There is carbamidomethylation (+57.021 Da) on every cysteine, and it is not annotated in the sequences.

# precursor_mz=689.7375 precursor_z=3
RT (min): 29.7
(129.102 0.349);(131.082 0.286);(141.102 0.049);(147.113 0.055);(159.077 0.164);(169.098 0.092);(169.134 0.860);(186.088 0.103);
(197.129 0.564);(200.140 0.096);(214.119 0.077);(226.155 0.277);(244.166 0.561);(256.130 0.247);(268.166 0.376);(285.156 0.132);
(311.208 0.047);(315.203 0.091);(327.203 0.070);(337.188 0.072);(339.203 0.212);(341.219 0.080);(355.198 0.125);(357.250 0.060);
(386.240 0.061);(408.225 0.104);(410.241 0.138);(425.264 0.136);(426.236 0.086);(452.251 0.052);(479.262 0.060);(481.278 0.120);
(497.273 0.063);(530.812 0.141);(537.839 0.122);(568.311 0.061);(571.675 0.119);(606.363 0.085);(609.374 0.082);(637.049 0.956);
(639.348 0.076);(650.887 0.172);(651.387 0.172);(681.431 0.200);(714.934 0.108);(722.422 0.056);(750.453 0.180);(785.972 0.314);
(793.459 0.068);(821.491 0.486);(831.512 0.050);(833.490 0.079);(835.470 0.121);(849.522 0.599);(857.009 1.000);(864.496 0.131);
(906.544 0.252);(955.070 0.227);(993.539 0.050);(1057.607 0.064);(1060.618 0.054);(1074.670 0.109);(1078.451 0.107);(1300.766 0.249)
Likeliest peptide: SAPVAAAAKPEPKPAPVVAAPK
Estimated confidence: secure, 99%
Molecular formula: C95H159N25O26
Precursor mass error: +0.9 ppm
Backbone bonds with an ion: 16 of 21
Species: Sulfurospirillum multivorans
Observed mass: 2066.191 Da
Fragment matches: {"y18^2": 857.009, "y20^3": 637.049, "int. PV-28": 169.134, "y9": 849.522, "int. PV": 197.129, "y2": 244.166, "y17^2": 821.491, "int. APV": 268.166, "y1-18": 129.102, "y16^2": 785.972, "a2": 131.082, "y2-18": 226.155, "y19^2": 906.544, "y13": 1300.766, "b3": 256.130, "y20^2": 955.070, "int. APVA": 339.203, "y7": 681.431, "y15^2": 750.453, "y13^2 M+1": 651.387, "y13^2": 650.887, "b2": 159.077, "int. PVAAA": 410.241, "y9^2": 425.264, "int. AAAA": 285.156, "b10": 864.496, "b4": 355.198, "y11^2": 537.839, "int. PVAAAA": 481.278, "y11": 1074.670, "y14^2": 714.934, "b5-18": 408.225, "int. AK": 200.140, "int. AP": 169.098, "y3": 315.203, "b5": 426.236, "y7^2": 341.219, "int. AAA": 214.119, "b8": 639.348, "b4-18": 337.188, "a4": 327.203, "b6": 497.273, "b7": 568.311, "y4": 386.240, "b6-18": 479.262, "y1": 147.113, "int. KPEP": 452.251, "b11": 993.539, "int. AP-28": 141.102}

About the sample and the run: Species listed for the study: Sulfurospirillum multivorans and Sulfurospirillum cavolei NBRC 109482. Sample conditions: material: cells; extract: crude extract, short SDS gel cleanup. Proteins were proteolysed with trypsin. The fragmentation method was HCD, and the measurements were made on Orbitrap Fusion.